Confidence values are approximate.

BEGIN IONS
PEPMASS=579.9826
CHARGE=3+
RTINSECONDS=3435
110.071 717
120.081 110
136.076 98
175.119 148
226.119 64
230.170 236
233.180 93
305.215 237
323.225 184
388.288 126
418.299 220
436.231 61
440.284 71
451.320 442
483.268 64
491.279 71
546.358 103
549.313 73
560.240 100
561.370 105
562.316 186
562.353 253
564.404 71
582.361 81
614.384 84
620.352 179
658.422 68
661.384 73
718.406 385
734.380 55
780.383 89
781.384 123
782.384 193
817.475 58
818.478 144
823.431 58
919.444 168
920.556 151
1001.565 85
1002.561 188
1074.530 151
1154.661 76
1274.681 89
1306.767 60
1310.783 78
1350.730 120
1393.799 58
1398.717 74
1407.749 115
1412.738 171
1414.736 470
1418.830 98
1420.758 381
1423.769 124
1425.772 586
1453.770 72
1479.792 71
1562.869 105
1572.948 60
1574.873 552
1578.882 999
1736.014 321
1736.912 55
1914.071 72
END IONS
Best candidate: [+304.2071]-IC[+57.0215]SSAAETYK[+304.2071]
Posterior probability: 90%
Could also be: none close
PTMs: a TMTpro tag on the N-terminus, carbamidomethylation on C2 and a TMTpro tag on K10
Chemical formula: C63[13C]14H126N14[15N]4O24S
Mass error: -0.3 ppm
Intensity explained: 11%
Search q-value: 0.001
Protein's organism: Rattus norvegicus
Order taken from the database: C2-A5, A6-T8
What each peak is: 451.32 -> y1; 305.22 -> cleaved tag; 418.30 -> b1; 136.08 -> imm Y; 614.38 -> y2; 823.43 -> b5; 734.38 -> b4-H2O

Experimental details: Sample organism: Rattus norvegicus. Sample conditions: material: hippocampus; time: young adult (8 weeks old at start); tmt mix: ethanol gavage and water gavage rats; fraction: 4. Protein cleavage by trypsin. Measured on Q Exactive HF.